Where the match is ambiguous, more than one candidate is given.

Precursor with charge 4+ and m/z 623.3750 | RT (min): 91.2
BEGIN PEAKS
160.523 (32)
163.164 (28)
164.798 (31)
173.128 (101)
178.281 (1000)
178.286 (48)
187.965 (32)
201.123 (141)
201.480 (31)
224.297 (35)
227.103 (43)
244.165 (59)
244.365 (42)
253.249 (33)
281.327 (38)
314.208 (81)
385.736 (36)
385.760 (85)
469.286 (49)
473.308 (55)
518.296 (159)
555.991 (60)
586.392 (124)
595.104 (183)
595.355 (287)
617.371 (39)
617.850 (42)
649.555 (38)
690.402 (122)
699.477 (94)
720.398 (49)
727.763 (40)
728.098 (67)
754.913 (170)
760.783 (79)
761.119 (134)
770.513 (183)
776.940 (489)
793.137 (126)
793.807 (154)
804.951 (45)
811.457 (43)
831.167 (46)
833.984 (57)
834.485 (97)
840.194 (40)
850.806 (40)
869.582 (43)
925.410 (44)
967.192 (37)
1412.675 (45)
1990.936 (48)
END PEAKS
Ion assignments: 595.355 is y22++++ M+1; 595.104 is y22++++; 770.513 is y7; 754.913 is b14++; 761.119 is y21+++ M+1; 793.137 is y22+++; 586.392 is y5; 699.477 is y6; 385.760 is y7++; 760.783 is y21+++; 728.098 is y20+++ M+1; 244.165 is y2; 473.308 is y4; 811.457 is b15++; 869.582 is y8; 727.763 is y20+++
Ranking:
1. LPVIASLEKLDEEALVAILTKPK, probability 99%
Formula: C115H200N26O34; Calculated monoisotopic mass: 2489.4720 Da; Explained intensity: 34%; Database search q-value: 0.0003; Species: Bacillus subtilis; Stretches of unproven order: I4-A14, T20-K21, P22-K23

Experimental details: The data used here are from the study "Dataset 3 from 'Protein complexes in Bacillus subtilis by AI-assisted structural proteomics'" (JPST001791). The sample analysed here came from Bacillus subtilis subsp. subtilis str. 168. Experimental condition: strain: 168; material: cells, soluble proteome; treatment: in-cell crosslinking with DSSO; extract: crosslinked peptides enriched by cation exchange and size exclusion chromatography. Protease used: trypsin. Spectrometer: Orbitrap Fusion Lumos.